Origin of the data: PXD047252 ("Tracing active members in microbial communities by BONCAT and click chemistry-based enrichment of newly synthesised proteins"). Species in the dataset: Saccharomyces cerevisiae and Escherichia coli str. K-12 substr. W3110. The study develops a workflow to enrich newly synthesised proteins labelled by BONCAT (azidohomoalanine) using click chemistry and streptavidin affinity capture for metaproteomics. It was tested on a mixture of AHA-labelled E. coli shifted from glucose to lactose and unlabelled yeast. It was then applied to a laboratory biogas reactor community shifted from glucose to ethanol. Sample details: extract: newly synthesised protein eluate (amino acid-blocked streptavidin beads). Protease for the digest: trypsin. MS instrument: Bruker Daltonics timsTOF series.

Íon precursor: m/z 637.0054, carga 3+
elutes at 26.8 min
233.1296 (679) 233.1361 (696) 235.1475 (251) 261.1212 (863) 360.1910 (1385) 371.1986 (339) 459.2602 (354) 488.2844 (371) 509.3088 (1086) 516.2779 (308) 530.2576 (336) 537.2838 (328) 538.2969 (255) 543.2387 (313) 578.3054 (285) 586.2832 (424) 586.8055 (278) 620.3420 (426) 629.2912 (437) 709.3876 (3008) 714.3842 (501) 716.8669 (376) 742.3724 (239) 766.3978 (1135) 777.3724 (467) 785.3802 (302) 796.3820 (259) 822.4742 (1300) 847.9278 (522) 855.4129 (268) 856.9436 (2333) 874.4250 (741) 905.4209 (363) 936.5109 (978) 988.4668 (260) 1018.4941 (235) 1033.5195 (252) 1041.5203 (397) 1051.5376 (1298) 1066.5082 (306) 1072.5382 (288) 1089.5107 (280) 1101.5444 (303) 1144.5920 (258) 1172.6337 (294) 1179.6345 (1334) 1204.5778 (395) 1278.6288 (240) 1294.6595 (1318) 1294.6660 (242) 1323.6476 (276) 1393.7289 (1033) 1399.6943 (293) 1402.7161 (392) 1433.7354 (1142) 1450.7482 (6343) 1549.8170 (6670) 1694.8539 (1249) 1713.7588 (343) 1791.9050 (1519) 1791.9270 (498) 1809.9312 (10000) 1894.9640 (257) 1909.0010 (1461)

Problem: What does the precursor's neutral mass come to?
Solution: Multiplying (m/z − 1.00728) by 3 gives a neutral mass of 1907.994 Da.

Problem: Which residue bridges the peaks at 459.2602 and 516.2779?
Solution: They sit 57.0177 apart, and that matches glycine (G) (residue mass 57.0215).

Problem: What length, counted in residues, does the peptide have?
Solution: The peptide is 17 residues long.

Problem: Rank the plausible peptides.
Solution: VPYVGVDKDNLAEFSKK
Reliability: near certain, 99%

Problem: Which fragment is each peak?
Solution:
| m/z | ion |
|---|---|
| 509.3088 | y4 |
| 709.3876 | y6 +AE |
| 822.4742 | y7 +L |
| 936.5109 | y8 +N |
| 1051.5376 | y9 +D |
| 1179.6345 | y10 +K |
| 1294.6660 | y11 +D |
| 1393.7289 | y12 +V |
| 1450.7482 | y13 +G |
| 1549.8170 | y14 +V |
| 856.9436 | y15²⁺ +Y |
| 1809.9312 | y16 +P |
| 360.1910 | b3 +VPY |
| 459.2602 | b4 +V |
| 516.2779 | b5 +G |
| 620.3420 | y5-H2O |
| 1033.5195 | y9-H2O |
| 1433.7354 | y13-NH3 |
| 716.8669 | y13-H2O²⁺ |
| 1694.8539 | y15-H2O |
| 1791.9270 | y16-H2O |
| 488.2844 | a5 |
| 1909.0010 | prec |
| 233.1296 | internal PY-CO |
| 261.1212 | internal PY |

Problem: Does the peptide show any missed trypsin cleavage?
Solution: Number missed: 2, directly after K8 and K16.

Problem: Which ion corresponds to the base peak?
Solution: m/z 1809.9312 corresponds to y16, i.e. the last 16 residues (PYVGVDKDNLAEFSKK), charge 1+.

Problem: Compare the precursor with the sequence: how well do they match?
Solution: The expected m/z is 637.0070, making the error -2.6 ppm.

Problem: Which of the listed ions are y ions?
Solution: y4, y6, y7, y8, y9, y10, y11, y12, y13, y14, y15 and y16.